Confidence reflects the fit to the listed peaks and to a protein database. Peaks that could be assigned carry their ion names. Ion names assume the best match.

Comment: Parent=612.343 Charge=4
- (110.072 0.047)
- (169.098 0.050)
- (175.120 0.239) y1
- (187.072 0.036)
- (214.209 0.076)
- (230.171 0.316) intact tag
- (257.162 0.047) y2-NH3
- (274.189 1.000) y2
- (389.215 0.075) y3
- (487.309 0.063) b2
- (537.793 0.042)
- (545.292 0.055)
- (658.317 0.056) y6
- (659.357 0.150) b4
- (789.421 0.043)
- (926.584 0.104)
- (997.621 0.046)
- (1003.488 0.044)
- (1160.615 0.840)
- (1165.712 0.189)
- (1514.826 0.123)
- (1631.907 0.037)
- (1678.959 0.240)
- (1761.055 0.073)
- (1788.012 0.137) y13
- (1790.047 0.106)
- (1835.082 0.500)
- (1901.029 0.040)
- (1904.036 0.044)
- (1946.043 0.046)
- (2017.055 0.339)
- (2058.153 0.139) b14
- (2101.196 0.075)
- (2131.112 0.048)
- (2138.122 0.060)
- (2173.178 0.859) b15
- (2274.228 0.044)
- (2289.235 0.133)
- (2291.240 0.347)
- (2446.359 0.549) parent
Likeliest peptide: [TMT6plex]-KEGDGEAK[TMT6plex]SAK[TMT6plex]PGDDVR, probability 65%; else K[TMT6plex]EGDGEAK[TMT6plex]SAK[TMT6plex]PGDDVR, probability 20%
Localization is not certain.

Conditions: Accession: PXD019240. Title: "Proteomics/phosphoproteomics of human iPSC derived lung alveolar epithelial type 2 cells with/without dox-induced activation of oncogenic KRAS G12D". The material is from Homo sapiens. Experimental condition: strain: iPSC line with NKX2-1 GFP and SFTPC tdTomato reporters; material: iPSC-derived alveolar epithelial type 2 cells; genotype: doxycycline-inducible KRAS G12D in AAVS1; extract: whole proteome; tmt mix: doxycycline vs vehicle. Protease: trypsin. The data come from Q Exactive HF-X. Processing: isotope clusters collapsed and converted to charge 1; other peaks left as measured.